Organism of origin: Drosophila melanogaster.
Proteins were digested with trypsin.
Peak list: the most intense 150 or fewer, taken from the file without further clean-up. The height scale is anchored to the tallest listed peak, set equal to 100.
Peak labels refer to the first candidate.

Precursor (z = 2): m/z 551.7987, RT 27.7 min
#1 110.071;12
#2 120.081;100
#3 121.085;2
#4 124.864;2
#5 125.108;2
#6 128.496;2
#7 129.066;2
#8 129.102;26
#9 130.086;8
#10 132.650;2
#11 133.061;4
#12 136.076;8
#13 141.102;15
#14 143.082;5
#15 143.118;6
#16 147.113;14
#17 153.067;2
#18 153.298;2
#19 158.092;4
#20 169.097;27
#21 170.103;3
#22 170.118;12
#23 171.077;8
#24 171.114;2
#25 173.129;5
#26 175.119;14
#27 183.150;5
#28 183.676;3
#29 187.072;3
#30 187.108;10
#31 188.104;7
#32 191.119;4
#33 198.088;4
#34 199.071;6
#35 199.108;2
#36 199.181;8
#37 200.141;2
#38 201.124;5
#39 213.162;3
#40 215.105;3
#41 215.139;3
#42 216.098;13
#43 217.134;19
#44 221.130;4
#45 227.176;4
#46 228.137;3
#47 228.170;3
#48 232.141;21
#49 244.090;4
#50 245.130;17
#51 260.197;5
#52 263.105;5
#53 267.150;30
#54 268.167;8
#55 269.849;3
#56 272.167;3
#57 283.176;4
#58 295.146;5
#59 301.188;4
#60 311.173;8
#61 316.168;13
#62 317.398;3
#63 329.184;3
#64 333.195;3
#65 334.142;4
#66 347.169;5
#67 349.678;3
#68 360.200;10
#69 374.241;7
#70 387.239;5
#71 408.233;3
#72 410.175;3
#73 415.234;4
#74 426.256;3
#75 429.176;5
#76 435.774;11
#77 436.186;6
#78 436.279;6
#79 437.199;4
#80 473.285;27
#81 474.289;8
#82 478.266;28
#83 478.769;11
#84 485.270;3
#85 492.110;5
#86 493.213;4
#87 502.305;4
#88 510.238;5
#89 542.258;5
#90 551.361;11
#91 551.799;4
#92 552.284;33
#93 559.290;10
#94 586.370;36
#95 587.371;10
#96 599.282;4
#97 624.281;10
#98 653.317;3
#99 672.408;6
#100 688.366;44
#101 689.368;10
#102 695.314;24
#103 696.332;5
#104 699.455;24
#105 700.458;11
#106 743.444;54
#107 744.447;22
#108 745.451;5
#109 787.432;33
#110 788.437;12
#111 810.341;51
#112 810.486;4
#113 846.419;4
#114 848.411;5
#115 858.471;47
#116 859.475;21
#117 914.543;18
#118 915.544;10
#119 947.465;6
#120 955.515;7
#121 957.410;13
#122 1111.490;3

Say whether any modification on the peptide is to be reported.
No, none.

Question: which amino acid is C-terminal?
K, that is, lysine.

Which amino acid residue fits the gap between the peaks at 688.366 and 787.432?
A difference of 99.066 is observed; it matches valine (V), residue mass 99.068.

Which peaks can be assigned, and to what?
147.113,y(1) +K
260.197,y(2) +I
374.241,y(3) +N
502.305,y(4) +Q
688.366,y(6) +GE
787.432,y(7) +V
858.471,y(8) +A
955.515,y(9) +P
478.266,y(9)^2+
245.130,b(2) +FP
316.168,b(3) +A
415.234,b(4) +V
129.102,y(1)-H2O
130.086,y(1)-NH3
485.270,y(4)-NH3
217.134,a(2)
387.239,a(4)
551.799,precursor^2+
228.137,internal-AVG
268.167,internal-PAV
429.176,internal-GEQN
120.081,imm F
121.085,imm F 13C
478.769,y(9)^2+ 13C
689.368,y(6) 13C
788.437,y(7) 13C
859.475,y(8) 13C

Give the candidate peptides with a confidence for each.
FPAVGEQNIK
Match probability: 99%

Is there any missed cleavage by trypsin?
There are none.